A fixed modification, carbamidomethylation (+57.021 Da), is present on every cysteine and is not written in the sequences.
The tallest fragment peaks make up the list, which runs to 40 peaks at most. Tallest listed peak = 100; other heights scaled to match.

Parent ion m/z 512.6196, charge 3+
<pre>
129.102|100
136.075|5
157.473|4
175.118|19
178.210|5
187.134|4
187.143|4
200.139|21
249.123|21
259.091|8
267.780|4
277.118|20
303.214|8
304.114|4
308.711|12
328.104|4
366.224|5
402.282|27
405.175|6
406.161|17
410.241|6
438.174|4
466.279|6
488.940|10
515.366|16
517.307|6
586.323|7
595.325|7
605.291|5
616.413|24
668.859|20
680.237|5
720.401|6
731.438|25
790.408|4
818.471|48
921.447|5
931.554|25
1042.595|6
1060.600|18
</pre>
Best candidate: AKFEQ[+0.9840]LSDTLVKR
Confidence in the match: 0.98
Theoretical neutral mass: 1534.8355 Da; Bond coverage: 12 of 12; Residues whose order the peaks leave open: none
Interpreted peaks:
818.471  y7
402.282  y3
931.554  y8
731.438  y6
616.413  y5
200.139  b2
249.123  FE-CO internal
668.859  y11++
277.118  FE internal
175.118  y1
1060.600  y9
406.161  FEQ[+0.9840] internal
515.366  y4
308.711  y5++
488.940  y12+++
303.214  y2
259.091  EQ[+0.9840] internal
586.323  y10-H2O++
595.325  y10++
466.279  y8++
1042.595  y9-H2O
366.224  y6++
605.291  b5
304.114  SDT internal

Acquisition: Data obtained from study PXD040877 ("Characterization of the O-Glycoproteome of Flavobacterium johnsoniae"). Material from Flavobacterium johnsoniae UW101 was analysed. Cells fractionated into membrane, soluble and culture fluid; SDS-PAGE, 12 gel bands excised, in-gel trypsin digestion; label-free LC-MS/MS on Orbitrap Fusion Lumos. Recorded for this sample: strain: UW101; extract: SDS-PAGE gel bands, trypsin digest. The proteins had been digested by trypsin. The experiment used Orbitrap Fusion Lumos as its mass spectrometer.